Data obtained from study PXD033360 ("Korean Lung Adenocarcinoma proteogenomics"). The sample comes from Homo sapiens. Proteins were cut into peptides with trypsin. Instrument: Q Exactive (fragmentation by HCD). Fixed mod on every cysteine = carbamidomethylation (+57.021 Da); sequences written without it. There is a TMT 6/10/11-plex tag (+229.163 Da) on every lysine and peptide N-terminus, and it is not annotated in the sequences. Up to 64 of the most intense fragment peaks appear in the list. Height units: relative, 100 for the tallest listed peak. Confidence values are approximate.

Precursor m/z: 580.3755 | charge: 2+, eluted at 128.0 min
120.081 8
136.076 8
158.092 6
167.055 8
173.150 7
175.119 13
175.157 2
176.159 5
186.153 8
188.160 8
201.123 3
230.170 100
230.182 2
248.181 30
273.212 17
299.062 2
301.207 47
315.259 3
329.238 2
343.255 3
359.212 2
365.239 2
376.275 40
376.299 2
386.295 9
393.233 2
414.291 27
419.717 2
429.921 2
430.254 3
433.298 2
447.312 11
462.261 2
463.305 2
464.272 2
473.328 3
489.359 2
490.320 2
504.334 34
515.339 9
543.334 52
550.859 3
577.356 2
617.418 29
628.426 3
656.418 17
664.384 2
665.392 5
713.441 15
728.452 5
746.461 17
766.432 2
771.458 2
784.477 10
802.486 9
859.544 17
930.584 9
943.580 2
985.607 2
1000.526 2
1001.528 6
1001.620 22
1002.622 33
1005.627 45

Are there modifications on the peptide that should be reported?
None to report.

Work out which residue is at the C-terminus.
Lysine [K].

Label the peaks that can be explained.
m/z 376.275: y1 +K
m/z 447.312: y2 +A
m/z 504.334: y3 +G
m/z 617.418: y4 +L
m/z 746.461: y5 +E
m/z 859.544: y6 +L
m/z 301.207: b1 +A
m/z 414.291: b2 +L
m/z 543.334: b3 +E
m/z 656.418: b4 +L
m/z 713.441: b5 +G
m/z 784.477: b6 +A
m/z 728.452: y5-H2O
m/z 273.212: a1
m/z 386.295: a2
m/z 515.339: a3
m/z 628.426: a4
m/z 230.170: cleaved tag

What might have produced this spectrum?
ALELGAK
Chance of being right: 85%
Alternatives: ALEIGAK, probability 10%
The I/L forms fit the peaks equally well.

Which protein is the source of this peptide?
DNA repair protein XRCC1 (XRCC1, P18887), residues 342 to 348 (not unique: other genes encoding it, 1).